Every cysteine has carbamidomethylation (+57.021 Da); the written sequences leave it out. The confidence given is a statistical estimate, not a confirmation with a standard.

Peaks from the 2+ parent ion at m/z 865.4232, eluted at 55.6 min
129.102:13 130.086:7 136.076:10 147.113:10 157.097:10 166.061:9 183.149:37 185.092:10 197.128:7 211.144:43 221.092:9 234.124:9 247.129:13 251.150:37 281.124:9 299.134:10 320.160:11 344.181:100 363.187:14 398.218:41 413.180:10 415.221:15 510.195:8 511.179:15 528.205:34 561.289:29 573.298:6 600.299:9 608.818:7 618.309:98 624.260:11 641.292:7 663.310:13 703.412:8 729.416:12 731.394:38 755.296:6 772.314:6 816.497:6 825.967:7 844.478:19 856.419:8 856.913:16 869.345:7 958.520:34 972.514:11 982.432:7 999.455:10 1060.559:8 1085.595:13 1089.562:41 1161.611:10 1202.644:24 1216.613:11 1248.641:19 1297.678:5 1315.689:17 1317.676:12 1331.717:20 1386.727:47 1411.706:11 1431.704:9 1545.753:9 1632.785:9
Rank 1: PSNNDLMNLLGPTSEK, secure
Modified residues: none
Elemental formula: C72H120N20O27S
Monoisotopic mass: 1728.8352 Da
Intensity explained: 49%
Bond coverage: 13 of 15
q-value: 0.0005
Protein match: C-CAP/cofactor C-like domain-containing protein (PSYICH_LOCUS6507, A0A9P0CT59)
Measured neutral mass: 1728.832 Da
Residues whose order the peaks leave open: P12-T13, S14-E15
Identified fragments:
129.102 13 y1-H2O
130.086 7 y1-NH3
136.076 10 none
147.113 10 y1
157.097 10 a2
166.061 9 none
183.149 37 none
185.092 10 b2
197.128 7 none
211.144 43 none
221.092 9 none
234.124 9 none
247.129 13 none
251.150 37 none
281.124 9 b3-H2O
299.134 10 b3
320.160 11 none
344.181 100 none
363.187 14 y3
398.218 41 none
413.180 10 b4
415.221 15 none
510.195 8 b5-H2O
511.179 15 b5-NH3
528.205 34 b5
561.289 29 y5
573.298 6 none
600.299 9 y6-H2O
608.818 7 none
618.309 98 y6
624.260 11 b6-NH3
641.292 7 b6
663.310 13 none
703.412 8 none
729.416 12 none
731.394 38 y7
755.296 6 b7-NH3
772.314 6 none
816.497 6 none
825.967 7 none
844.478 19 y8
856.419 8 precursor-H2O++
856.913 16 precursor-NH3++
869.345 7 b8-NH3
958.520 34 y9
972.514 11 none
982.432 7 b9-NH3
999.455 10 b9
1060.559 8 none
1085.595 13 none
1089.562 41 y10
1161.611 10 none
1202.644 24 y11
1216.613 11 none
1248.641 19 none
1297.678 5 none
1315.689 17 none
1317.676 12 y12
1331.717 20 none
1386.727 47 none
1411.706 11 none
1431.704 9 y13
1545.753 9 y14
1632.785 9 y15

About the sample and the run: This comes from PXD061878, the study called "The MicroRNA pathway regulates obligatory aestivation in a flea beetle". The biological source of the sample is Psylliodes chrysocephalus. Sample conditions: material: whole body, adult females (pool of 4). Protein cleavage by trypsin. The peptide ions were fragmented by HCD; the mass spectrometer was Q Exactive.